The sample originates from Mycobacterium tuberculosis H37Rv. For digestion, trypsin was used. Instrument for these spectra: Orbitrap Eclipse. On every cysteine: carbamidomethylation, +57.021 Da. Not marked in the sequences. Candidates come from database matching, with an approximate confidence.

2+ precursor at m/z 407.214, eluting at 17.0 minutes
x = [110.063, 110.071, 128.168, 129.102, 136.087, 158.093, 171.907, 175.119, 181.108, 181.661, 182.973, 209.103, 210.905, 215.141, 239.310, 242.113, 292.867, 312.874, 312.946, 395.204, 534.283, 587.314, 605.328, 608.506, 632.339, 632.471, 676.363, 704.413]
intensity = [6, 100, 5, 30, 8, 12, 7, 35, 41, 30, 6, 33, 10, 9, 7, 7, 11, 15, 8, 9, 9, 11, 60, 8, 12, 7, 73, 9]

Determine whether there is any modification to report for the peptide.
Modifications to report: none.

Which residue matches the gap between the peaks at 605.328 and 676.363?
Gap 71.035: alanine (A), residue mass 71.037.

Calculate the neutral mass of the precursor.
812.413 Da, calculated as (m/z − 1.00728) × 2.

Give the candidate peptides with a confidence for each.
{"HASTLER": "high, 85%"}

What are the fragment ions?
{"imm. H": 110.071, "y1-NH3": 158.093, "y1": 175.119, "a2": 181.108, "b2": 209.103, "int. TL": 215.141, "y5-H2O": 587.314, "y5": 605.328, "y6": 676.363}